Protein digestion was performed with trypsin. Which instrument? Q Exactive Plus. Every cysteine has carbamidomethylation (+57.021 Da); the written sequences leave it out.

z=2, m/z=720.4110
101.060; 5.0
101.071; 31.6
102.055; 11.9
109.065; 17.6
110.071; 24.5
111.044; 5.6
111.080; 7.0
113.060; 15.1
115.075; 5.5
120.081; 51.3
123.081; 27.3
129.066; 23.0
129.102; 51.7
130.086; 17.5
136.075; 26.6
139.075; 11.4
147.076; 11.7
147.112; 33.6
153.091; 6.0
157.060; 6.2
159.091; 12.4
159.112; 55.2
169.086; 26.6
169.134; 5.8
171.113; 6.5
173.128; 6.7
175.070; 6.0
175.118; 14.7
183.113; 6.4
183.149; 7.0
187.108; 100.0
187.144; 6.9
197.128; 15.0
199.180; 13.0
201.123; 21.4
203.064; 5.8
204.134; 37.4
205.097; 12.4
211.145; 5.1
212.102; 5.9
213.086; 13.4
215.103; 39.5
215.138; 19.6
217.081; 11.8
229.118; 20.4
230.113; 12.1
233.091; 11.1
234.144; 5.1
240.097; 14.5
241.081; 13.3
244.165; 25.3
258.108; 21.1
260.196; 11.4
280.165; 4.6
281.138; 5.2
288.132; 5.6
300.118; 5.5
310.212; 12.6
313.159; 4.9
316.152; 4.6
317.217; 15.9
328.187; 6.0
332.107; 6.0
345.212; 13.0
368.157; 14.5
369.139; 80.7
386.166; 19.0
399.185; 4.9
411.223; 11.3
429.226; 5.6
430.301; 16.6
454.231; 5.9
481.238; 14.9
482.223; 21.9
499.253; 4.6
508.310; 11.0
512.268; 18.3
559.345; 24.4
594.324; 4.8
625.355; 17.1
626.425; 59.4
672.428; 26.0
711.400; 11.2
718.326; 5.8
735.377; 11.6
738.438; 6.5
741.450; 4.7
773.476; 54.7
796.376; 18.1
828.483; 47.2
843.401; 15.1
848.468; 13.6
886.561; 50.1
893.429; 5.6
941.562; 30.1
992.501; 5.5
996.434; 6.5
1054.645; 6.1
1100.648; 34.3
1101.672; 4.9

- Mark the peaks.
  a1	101.071
immonium E	102.055
y1-H2O	129.102
y1-NH3	130.086
y1	147.112
y2-NH3	187.108
y2	204.134
a2	230.113
b2-H2O	240.097
b2-NH3	241.081
b2	258.108
internal SDP	300.118
internal PVL	310.212
internal ISD	316.152
y3	317.217
b3-H2O	368.157
b3-NH3	369.139
b3	386.166
internal SDPV	399.185
y4	430.301
b4-H2O	481.238
b4-NH3	482.223
b4	499.253
b5-H2O	594.324
y6	626.425
precursor-H2O²⁺	711.400
y7	741.450
b7-H2O	796.376
y8	828.483
b8-H2O	893.429
y9	941.562
b9-H2O	992.501
y10	1054.645

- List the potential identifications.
  QEQLISDPVLLGK (confidence 0.99)

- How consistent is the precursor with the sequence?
  Referenced to the computed m/z of 720.4088, the error is +3.0 ppm.